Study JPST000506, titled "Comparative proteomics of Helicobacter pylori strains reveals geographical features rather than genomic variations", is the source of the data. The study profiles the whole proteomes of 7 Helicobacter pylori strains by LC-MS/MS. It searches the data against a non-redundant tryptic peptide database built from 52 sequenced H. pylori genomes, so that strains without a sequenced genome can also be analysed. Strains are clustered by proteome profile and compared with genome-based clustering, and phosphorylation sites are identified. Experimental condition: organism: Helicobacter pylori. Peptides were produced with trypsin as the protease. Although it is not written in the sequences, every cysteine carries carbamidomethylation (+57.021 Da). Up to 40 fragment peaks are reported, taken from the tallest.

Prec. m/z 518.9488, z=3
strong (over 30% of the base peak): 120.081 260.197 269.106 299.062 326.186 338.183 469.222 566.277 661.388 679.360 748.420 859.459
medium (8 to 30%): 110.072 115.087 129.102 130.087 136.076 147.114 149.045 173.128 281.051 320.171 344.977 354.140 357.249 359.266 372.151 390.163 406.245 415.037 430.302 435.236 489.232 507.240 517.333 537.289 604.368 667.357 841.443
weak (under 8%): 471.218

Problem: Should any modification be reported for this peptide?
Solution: No, none to report.

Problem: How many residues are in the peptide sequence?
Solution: 15 residues.

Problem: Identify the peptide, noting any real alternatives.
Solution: {"SIHMPLQSGSSAVLK": "99%"}

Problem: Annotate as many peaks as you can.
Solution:
110.072	imm. H
129.102	y1-H2O
130.087	y1-NH3
147.114	y1
173.128	a2
260.197	y2
269.106	HM internal
320.171	b3-H2O
338.183	b3
359.266	y3
430.302	y4
469.222	b4
517.333	y5
566.277	b5
604.368	y6
661.388	y7
679.360	b6
748.420	y8
859.459	y9-NH3

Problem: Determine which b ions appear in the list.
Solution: b3, b4, b5 and b6.